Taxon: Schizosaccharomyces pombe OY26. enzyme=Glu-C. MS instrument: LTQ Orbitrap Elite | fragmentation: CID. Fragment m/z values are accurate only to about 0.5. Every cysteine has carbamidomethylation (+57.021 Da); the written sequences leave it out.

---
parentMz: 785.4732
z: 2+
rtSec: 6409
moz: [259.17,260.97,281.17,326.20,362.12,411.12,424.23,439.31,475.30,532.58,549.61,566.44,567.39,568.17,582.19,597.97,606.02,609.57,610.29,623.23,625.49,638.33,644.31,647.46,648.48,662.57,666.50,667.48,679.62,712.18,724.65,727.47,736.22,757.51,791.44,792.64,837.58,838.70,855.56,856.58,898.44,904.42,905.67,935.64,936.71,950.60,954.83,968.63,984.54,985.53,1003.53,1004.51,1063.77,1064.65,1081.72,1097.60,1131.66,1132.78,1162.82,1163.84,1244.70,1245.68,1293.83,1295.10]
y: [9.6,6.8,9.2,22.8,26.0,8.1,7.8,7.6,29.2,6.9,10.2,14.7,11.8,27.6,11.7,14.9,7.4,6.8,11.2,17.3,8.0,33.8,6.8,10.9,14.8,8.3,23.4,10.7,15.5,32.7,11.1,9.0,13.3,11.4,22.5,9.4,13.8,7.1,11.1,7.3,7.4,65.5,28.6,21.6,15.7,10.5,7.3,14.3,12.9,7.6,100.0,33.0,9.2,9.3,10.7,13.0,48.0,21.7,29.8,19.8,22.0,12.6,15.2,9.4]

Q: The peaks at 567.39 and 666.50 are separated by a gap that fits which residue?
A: The step is 99.11; valine (V) has residue mass 99.07 and matches it.

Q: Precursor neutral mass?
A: By the relation M = (m/z − 1.00728) × 2, M is 1568.932 Da.

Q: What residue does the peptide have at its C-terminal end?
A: Glutamate [E].

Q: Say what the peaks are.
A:
* 791.44 = y(6)
* 904.42 = y(7)
* 1003.53 = y(8)
* 1131.66 = y(9)
* 566.44 = y(9)++
* 1244.70 = y(10)
* 679.62 = y(11)++
* 736.22 = y(12)++
* 326.20 = b(3)
* 439.31 = b(4)
* 567.39 = b(5)
* 666.50 = b(6)
* 935.64 = b(8)
* 1063.77 = b(9)
* 532.58 = b(9)++
* 1162.82 = b(10)
* 1293.83 = b(11)
* 647.46 = b(11)++
* 712.18 = b(12)++
* 648.48 = b(6)-H2O
* 667.48 = b(6) isotope
* 936.71 = b(8) isotope
* 1004.51 = y(8) isotope
* 1132.78 = y(9) isotope
* 1163.84 = b(10) isotope
* 1245.68 = y(10) isotope

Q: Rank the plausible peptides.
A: VLILKVLRQVMEE
Reliability: 0.99

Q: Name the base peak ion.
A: Peak at m/z 1003.53, assigned y(8): the last 8 residues (VLRQVMEE), charge 1+.

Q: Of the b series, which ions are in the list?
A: b3, b4, b5, b6, b8, b9, b10, b11 and b12.

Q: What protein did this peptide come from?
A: Probable proteasome subunit alpha type-5 (pup2, Q9UT97), residues 197 to 209.